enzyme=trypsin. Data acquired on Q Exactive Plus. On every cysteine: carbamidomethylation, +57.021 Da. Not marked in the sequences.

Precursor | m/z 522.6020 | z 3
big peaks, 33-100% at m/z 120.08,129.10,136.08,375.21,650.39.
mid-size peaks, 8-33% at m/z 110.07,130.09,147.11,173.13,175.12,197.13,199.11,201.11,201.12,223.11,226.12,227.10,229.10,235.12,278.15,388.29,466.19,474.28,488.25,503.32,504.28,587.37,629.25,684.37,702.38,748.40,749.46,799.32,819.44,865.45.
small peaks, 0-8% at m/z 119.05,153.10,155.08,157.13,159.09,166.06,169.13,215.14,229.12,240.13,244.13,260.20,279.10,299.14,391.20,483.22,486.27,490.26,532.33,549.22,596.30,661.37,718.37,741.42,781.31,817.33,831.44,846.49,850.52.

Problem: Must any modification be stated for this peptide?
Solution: No, there is none to report.

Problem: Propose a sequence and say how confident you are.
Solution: EKENLSYDLVPMK
Probability correct: 99%

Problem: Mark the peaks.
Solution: y1+ (147.11), y2+ (278.15), y3+ (375.21), y4+ (474.28), y5+ (587.37), y6+ (702.38), y7+ (865.45), b10++ (596.30), y1-H2O+ (129.10), y1-NH3+ (130.09), y6-H2O+ (684.37), b2-H2O+ (240.13), b4-H2O+ (483.22), immonium Y (136.08)

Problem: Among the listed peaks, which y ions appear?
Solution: y1, y2, y3, y4, y5, y6 and y7.